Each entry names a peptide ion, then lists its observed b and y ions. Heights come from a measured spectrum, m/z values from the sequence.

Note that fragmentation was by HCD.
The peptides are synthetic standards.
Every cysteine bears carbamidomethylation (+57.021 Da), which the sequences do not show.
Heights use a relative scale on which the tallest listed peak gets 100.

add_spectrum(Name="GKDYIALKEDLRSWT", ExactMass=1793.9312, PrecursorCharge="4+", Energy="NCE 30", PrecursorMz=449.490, msms=[(120.066,94.3,"y1"),(186.124,53.8,"b2"),(301.151,40.5,"b3"),(306.145,3.7,"y2"),(393.177,4.7,"y3"),(464.214,100.0,"b4"),(468.261,14.5,"b12+++"),(497.272,13.7,"b13+++"),(509.782,6.7,"b9++"),(517.767,52.1,"y8++"),(549.278,25.9,"y4"),(559.298,10.9,"b14+++"),(567.295,17.3,"b10++"),(574.309,21.7,"y9++"),(577.298,23.8,"b5"),(609.828,83.3,"y10++"),(648.335,33.4,"b6"),(662.362,21.7,"y5"),(666.370,5.9,"y11++"),(761.419,13.4,"b7"),(777.389,23.5,"y6"),(906.432,44.6,"y7"),(1034.526,13.2,"y8")])

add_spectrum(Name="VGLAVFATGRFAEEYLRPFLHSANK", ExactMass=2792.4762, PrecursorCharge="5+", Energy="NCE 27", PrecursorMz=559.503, msms=[(147.113,2.7,"y1"),(157.097,15.3,"b2"),(261.156,3.2,"y2"),(270.181,16.0,"b3"),(278.646,2.2,"y5++"),(332.193,1.0,"y3"),(341.218,16.7,"b4"),(419.225,5.1,"y4"),(440.287,2.5,"b5"),(449.251,0.9,"y11+++"),(492.265,2.9,"y12+++"),(535.279,2.2,"y13+++"),(535.299,2.2,"y9++"),(560.319,27.8,"b11++"),(591.841,1.0,"y10++"),(660.359,10.5,"b13++"),(673.372,3.6,"y11++"),(679.022,10.8,"y17+++"),(712.704,24.4,"y18+++"),(736.383,55.3,"y19+++"),(785.406,100.0,"y20+++"),(802.415,2.1,"y13++"),(818.429,27.2,"y21+++"),(842.108,27.8,"y22+++")])

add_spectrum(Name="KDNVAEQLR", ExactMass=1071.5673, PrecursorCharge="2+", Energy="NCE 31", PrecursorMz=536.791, msms=[(175.119,14.4,"y1"),(244.129,15.6,"b2"),(288.203,4.2,"y2"),(358.172,4.6,"b3"),(358.208,0.4,"y6++"),(416.262,14.1,"y3"),(457.241,8.0,"b4"),(528.278,58.7,"b5"),(545.304,23.6,"y4"),(616.341,100.0,"y5"),(657.320,2.7,"b6"),(715.410,25.7,"y6"),(785.379,2.6,"b7"),(829.453,63.5,"y7"),(898.463,2.2,"b8"),(944.480,100.0,"y8")])

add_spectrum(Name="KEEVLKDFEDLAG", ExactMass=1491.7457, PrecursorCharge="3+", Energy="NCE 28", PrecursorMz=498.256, msms=[(147.076,26.1,"y2"),(258.145,1.8,"b2"),(260.160,0.6,"y3"),(387.187,2.7,"b3"),(421.735,0.8,"b7++"),(486.256,9.2,"b4"),(495.269,2.3,"b8++"),(559.790,11.7,"b9++"),(599.340,17.0,"b5"),(617.304,100.0,"b10++"),(618.311,12.4,"y11++"),(673.846,41.4,"b11++"),(709.364,2.9,"b12++"),(727.435,2.0,"b6"),(842.462,1.5,"b7"),(989.530,0.4,"b8"),(1118.573,1.3,"b9"),(1233.600,1.0,"b10")])

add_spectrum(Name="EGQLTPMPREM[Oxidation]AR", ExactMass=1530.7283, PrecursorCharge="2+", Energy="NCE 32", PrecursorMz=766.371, msms=[(175.119,30.2,"y1"),(246.156,5.0,"y2"),(315.130,34.4,"b3"),(428.214,5.8,"b4"),(529.262,13.6,"b5"),(701.850,37.7,"y12++"),(757.355,100.0,"b7"),(1003.481,5.0,"y8"),(1139.551,5.7,"b10")])

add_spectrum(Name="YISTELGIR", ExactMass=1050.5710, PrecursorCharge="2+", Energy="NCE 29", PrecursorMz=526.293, msms=[(175.119,2.0,"y1"),(277.155,11.6,"b2"),(288.203,0.5,"y2"),(344.703,0.1,"y6++"),(345.224,3.3,"y3"),(364.187,1.6,"b3"),(444.761,0.1,"y8++"),(458.309,6.1,"y4"),(587.351,4.4,"y5"),(594.277,0.1,"b5"),(688.399,8.2,"y6"),(775.431,100.0,"y7"),(888.515,5.4,"y8")])

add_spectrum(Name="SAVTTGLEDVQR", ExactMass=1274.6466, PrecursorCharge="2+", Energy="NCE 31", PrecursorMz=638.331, msms=[(159.076,51.0,"b2"),(175.119,33.7,"y1"),(258.145,41.1,"b3"),(303.178,9.2,"y2"),(359.193,22.7,"b4"),(402.246,19.2,"y3"),(459.238,6.5,"y8++"),(517.273,20.7,"y4"),(559.296,6.6,"y10++"),(646.315,37.2,"y5"),(759.388,23.5,"b8"),(759.400,23.5,"y6"),(816.421,100.0,"y7"),(917.469,79.3,"y8"),(1018.516,85.0,"y9"),(1117.585,10.0,"y10")])

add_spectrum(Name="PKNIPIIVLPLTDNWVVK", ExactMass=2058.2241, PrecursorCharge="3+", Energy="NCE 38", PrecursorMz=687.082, msms=[(147.113,22.4,"y1"),(173.128,7.7,"y3++"),(226.155,19.9,"b2"),(246.181,20.3,"y2"),(275.671,7.9,"b5++"),(332.213,31.6,"b6++"),(340.198,26.0,"b3"),(345.250,16.1,"y3"),(388.755,10.1,"b7++"),(438.289,18.2,"b8++"),(453.282,54.3,"b4"),(531.329,16.1,"y4"),(536.295,21.3,"y9++"),(550.335,16.9,"b5"),(645.372,31.2,"y5"),(650.424,2.7,"b12++"),(663.419,56.9,"b6"),(760.399,17.5,"y6"),(776.503,76.6,"b7"),(861.446,65.8,"y7"),(875.571,62.2,"b8"),(974.531,24.9,"y8"),(988.655,10.9,"b9"),(1071.583,100.0,"y9"),(1184.667,8.1,"y10")])

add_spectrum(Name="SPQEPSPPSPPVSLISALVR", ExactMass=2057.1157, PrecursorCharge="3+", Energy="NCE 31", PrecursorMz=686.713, msms=[(175.119,13.1,"y1"),(185.092,7.0,"b2"),(387.271,6.3,"y3"),(442.193,18.7,"b4"),(458.309,10.7,"y4"),(545.341,27.9,"y5"),(576.361,100.0,"y11++"),(626.278,18.1,"b6"),(658.425,30.5,"y6"),(716.930,15.4,"y14++"),(771.509,9.7,"y7"),(858.541,32.5,"y8"),(907.416,30.9,"b9"),(957.609,9.7,"y9"),(1054.662,24.2,"y10"),(1151.715,7.9,"y11")])

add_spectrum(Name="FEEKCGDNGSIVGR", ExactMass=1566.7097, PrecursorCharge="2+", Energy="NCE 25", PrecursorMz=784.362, msms=[(175.119,5.9,"y1"),(232.140,24.9,"y2"),(277.118,27.3,"b2"),(331.209,13.9,"y3"),(406.161,15.8,"b3"),(534.256,10.6,"b4"),(581.785,46.2,"y11++"),(588.346,5.9,"y6"),(646.307,100.0,"y12++"),(694.286,18.0,"b5"),(702.389,40.5,"y7"),(710.828,11.4,"y13++"),(751.308,5.8,"b6"),(817.416,7.0,"y8"),(866.335,26.8,"b7"),(874.438,44.6,"y9"),(1034.468,96.0,"y10"),(1162.563,13.8,"y11"),(1237.515,6.7,"b11"),(1291.606,9.6,"y12"),(1336.584,7.3,"b12"),(1393.605,5.2,"b13")])

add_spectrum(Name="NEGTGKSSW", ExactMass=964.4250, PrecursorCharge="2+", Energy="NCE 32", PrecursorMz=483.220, msms=[(205.097,47.2,"y1"),(244.093,46.2,"b2"),(564.278,50.4,"y5"),(665.325,22.9,"y6"),(722.347,100.0,"y7")])

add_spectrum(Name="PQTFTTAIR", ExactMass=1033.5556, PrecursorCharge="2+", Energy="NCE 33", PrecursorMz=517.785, msms=[(175.119,29.2,"y1"),(226.119,58.4,"b2"),(327.166,10.1,"b3"),(474.235,6.4,"b4"),(561.336,19.0,"y5"),(708.404,32.2,"y6"),(809.452,100.0,"y7"),(937.510,34.3,"y8")])

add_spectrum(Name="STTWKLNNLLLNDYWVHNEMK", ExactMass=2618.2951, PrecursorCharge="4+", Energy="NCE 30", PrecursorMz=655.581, msms=[(147.113,48.8,"y1"),(189.087,38.6,"b2"),(278.153,13.6,"y2"),(379.187,6.7,"y6++"),(473.243,9.3,"b8++"),(521.239,26.4,"y4"),(553.758,8.2,"y8++"),(658.298,60.3,"y5"),(668.293,73.1,"y10++"),(715.370,13.9,"y17+++"),(724.835,100.0,"y11++"),(757.366,58.4,"y6"),(777.397,10.4,"y18+++"),(781.377,85.5,"y12++"),(781.390,85.5,"b19+++"),(811.079,12.1,"y19+++"),(831.436,10.6,"b7"),(945.479,48.5,"b8"),(1058.563,24.5,"b9"),(1072.552,27.9,"y17++"),(1106.509,10.4,"y8"),(1221.536,11.1,"y9"),(1335.579,9.3,"y10"),(1448.663,9.3,"y11")])

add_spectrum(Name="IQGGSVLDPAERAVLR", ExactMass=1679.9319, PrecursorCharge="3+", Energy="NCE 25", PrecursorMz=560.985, msms=[(242.150,17.5,"b2"),(299.171,1.2,"b3"),(456.275,21.9,"y8++"),(513.788,1.2,"y9++"),(570.330,5.4,"y10++"),(619.864,4.3,"y11++"),(691.891,5.8,"y13++"),(720.402,100.0,"y14++"),(770.404,1.2,"b8"),(784.431,8.4,"y15++")])